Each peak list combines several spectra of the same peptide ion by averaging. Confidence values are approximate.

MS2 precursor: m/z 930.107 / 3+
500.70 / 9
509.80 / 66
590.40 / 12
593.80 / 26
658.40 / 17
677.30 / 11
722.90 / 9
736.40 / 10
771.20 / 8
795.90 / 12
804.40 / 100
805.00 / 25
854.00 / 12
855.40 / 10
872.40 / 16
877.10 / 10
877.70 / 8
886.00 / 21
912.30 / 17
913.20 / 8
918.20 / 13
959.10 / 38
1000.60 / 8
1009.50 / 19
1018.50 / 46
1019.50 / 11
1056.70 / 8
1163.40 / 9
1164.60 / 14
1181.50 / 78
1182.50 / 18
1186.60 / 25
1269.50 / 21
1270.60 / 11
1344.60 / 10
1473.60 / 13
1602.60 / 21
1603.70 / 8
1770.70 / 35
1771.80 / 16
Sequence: INANNDETPLVYEEPAPPFSGQSNGK
Posterior probability: 0.90
Modified residues: none | Chemical formula: C121H182N32O44 | Calculated monoisotopic mass: 2787.2988 Da | Matched intensity: 85% | Cleavages seen: 10 of 25 | Source protein: Uncharacterized protein C589.06c (SPAC589.06c, Q9HDZ8) | Location: 54-79 | Order not shown by the fragments: I1-E7, P9-L10, P15-A16, P17-F19, G21-K26
Marked peaks: 804.40 is y15^2 | 1181.50 is b11 | 509.80 is y10^2 | 1018.50 is y10 | 959.10 is y18^2 | 1770.70 is b16 | 593.80 is y12^2 | 1186.60 is y12 | 1602.60 is b14 | 886.00 is b16^2 | 1009.50 is y19^2 | 1182.50 is b11 13C | 658.40 is y13^2 | 872.40 is b8 | 1771.80 is b16 13C | 1164.60 is b11-NH3 | 1473.60 is b13 | 854.00 is y16^2 | 590.40 is y6 | 1019.50 is y10 13C | 677.30 is y7 | 877.10 is b16-H2O^2 | 855.40 is b8-NH3 | 1344.60 is b12 | 1163.40 is b11-H2O | 722.90 is y14^2 | 1000.60 is y19-H2O^2 or y10-H2O | 1603.70 is b14 13C | 1056.70 is b19^2 | 877.70 is b16-NH3^2 | 771.20 is b7

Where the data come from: Sample: Schizosaccharomyces pombe. Fragmented by CID. Expect fragment mass errors of up to 0.5 m/z.